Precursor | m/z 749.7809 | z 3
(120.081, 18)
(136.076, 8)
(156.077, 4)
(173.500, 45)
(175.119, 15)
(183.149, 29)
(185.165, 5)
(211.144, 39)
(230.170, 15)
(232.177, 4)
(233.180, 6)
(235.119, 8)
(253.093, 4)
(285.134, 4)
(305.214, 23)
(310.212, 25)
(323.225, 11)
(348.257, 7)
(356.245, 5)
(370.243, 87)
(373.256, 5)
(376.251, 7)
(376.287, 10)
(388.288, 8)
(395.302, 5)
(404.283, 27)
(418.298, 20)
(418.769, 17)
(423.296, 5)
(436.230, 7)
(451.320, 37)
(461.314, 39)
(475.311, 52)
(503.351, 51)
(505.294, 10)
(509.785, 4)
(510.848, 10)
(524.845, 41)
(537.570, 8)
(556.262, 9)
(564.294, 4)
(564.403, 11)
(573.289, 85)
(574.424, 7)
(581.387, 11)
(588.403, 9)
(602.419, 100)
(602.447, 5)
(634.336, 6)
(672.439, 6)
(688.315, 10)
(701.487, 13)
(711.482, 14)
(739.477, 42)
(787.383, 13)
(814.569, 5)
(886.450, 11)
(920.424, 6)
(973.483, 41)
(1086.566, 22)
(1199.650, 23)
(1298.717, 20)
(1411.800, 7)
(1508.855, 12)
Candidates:
- (tmtpro)-VVVHPLVLLSVVDHFNR (prob. 99%)
Matched intensity: 73%
Bond coverage: 15 of 16
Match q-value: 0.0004
Measured neutral mass: 2246.321 Da
Order not fixed by the main ion series: F15-N16
Assigned peaks:
175.12,y1
436.23,y3
573.29,y4
688.32,y5
787.38,y6
886.45,y7
973.48,y8
1086.57,y9
1199.65,y10
1298.72,y11
1411.80,y12
1508.86,y13
404.28,b1
503.35,b2
602.42,b3
739.48,b4
370.24,b4²⁺
418.77,b5²⁺
475.31,b6²⁺
524.85,b7²⁺
581.39,b8²⁺
556.26,y4-NH3
672.44,b10-H2O²⁺
376.29,a1
574.42,a3
711.48,a4
183.15,int. PL-CO
211.14,int. PL
235.12,int. HP
253.09,int. DH
285.13,int. HF
310.21,int. PLV
423.30,int. PLVL
120.08,immonium F
305.21,intact tag

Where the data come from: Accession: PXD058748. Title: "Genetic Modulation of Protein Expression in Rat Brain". Sample from Rattus norvegicus. The sample: material: whole brain. Protease: trypsin. Acquisition: HCD on Orbitrap Fusion.